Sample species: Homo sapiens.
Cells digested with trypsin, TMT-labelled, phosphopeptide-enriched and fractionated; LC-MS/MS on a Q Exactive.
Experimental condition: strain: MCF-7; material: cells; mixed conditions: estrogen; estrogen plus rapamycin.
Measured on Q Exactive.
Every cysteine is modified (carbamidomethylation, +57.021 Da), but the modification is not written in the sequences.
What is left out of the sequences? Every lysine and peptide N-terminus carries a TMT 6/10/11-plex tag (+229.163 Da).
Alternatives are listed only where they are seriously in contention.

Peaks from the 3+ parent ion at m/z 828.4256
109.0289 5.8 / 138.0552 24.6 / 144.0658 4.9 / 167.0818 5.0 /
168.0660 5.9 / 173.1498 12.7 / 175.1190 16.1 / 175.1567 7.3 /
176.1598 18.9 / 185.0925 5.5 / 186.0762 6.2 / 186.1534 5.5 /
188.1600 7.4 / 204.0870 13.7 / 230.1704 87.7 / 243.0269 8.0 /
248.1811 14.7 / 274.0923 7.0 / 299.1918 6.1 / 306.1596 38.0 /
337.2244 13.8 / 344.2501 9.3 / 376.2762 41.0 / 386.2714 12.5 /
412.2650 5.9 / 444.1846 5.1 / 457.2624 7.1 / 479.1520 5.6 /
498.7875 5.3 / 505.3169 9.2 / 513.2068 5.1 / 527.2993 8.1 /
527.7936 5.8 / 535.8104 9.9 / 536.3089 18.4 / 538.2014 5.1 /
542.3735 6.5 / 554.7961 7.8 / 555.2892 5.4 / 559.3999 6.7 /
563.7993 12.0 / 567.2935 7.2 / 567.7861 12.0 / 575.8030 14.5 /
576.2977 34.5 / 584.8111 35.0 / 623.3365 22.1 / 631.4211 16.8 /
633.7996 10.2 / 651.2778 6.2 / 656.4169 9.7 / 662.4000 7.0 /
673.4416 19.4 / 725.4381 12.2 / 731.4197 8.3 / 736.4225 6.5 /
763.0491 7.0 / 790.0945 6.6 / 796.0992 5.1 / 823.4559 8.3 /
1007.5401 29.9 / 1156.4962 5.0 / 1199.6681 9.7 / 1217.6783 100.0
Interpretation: RRNS[Phospho]RDGDPLPSSLSCK
ID confidence: 99%
Other candidates: -
Formula: C93[13C]8H174N31[15N]2O35PS
Theoretical neutral mass: 2482.2518 Da
Mass error: +1.3 ppm
Bond coverage: 10 of 16
Residues whose order the peaks leave open: S4-D8, P9-L10, P11-S12
Fragment ions: {"y1": 376.2762, "y2": 536.3089, "y3": 623.3365, "y4": 736.4225, "y5": 823.4559, "y7": 1007.5401, "y9": 1217.6783, "b1": 386.2714, "b2": 542.3735, "b3": 656.4169, "b8^2": 633.7996, "y9-H2O": 1199.6681, "b4-H3PO4": 725.4381, "b6-H3PO4^2": 498.7875, "b7-H3PO4^2": 527.2993, "b8-H3PO4^2": 584.8111, "PS-H2O internal": 167.0818, "PS internal": 185.0925, "RDGD internal": 444.1846, "intact tag": 230.1704, "b7-H3PO4^2 M+1": 527.7936}